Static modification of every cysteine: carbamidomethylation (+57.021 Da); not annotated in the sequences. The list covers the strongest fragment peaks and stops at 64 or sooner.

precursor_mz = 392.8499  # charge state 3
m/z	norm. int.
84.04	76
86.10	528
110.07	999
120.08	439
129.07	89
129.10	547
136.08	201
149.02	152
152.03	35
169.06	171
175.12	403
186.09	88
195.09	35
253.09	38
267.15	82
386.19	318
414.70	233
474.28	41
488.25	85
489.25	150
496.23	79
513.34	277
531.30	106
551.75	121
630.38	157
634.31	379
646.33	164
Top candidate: GQYGHCWIR - secure, 99%
Modifications: only the fixed ones | Elemental formula: C52H73N17O13S | Calculated mass: 1175.5294 Da | Precursor error: -1.3 ppm | Intensity explained: 61% | Bonds covered: 6 of 8 | Protein match: Elongation factor G 2 (fusB, Q88FI4) | Position in protein: 513-521 | Organism: Pseudomonas putida | Measured neutral mass: 1175.528 Da | Order not fixed by the main ion series: G1-Q2, W7-I8
Peak identities: {"Q-NH3 immonium": 84.04, "L/I immonium": 86.10, "H immonium": 110.07, "Y immonium": 136.08, "b2-NH3": 169.06, "y1": 175.12, "b2": 186.09, "internal-GH": 195.09, "y5++": 386.19, "y6++": 414.70, "y3": 474.28, "y7++": 496.23, "y8-NH3++": 551.75, "y4": 634.31}

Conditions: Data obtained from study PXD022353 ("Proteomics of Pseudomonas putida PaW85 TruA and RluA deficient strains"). Species sampled: Pseudomonas putida KT2440. Sample details: strain: PaW85 (KT2440 isogenic); material: whole cells; genotype: wild type; medium: M9 glucose + casamino acids; time: mid-log phase. The sample was digested using trypsin. Instrument for these spectra: LTQ Orbitrap XL.